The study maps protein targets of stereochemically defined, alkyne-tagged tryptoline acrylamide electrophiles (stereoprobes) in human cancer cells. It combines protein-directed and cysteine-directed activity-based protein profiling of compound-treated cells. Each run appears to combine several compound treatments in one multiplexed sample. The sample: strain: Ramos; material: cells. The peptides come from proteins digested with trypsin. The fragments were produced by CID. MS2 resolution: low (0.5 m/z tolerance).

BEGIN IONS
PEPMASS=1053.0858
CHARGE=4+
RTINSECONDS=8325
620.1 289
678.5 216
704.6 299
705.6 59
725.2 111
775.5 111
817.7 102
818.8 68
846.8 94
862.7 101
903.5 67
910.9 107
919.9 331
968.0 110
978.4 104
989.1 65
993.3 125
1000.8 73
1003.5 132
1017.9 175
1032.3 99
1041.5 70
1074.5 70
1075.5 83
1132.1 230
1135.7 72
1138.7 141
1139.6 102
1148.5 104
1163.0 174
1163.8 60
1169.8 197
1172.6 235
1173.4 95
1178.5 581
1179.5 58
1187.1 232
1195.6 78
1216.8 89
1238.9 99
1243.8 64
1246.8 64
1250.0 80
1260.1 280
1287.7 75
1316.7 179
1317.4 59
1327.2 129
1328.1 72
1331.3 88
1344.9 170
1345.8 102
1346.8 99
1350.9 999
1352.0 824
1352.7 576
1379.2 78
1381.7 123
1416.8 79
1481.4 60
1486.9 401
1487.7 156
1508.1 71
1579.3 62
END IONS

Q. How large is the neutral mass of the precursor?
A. 4208.314 Da, the result of (m/z minus 1.00728) times 4.

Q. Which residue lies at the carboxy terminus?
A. R, that is, arginine.

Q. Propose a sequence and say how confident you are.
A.
  [+304.2071]-EEDQK[+304.2071]PLTSSNPVLELELAEEK[+304.2071]LPMTLSR	99%

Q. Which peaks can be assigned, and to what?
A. 919.9 is b11^2+; 704.6 is y6; 620.1 is b5^2+; 1260.1 is b17^2+; 678.5 is b3; 1316.7 is b18^2+ or b27^3+; 1017.9 is b13^2+; 1381.7 is y22^2+; 725.2 is b7^2+; 775.5 is b8^2+; 968.0 is b12^2+ or y14^2+; 862.7 is b10^2+; 1032.3 is y15^2+; 846.8 is y12^2+; 1287.7 is y20^2+; 1243.8 is y19^2+; 705.6 is y6 iso1

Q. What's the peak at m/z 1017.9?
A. m/z 1017.9 represents b13^2+, namely the first 13 residues (EEDQKPLTSSNPV), charge 2+.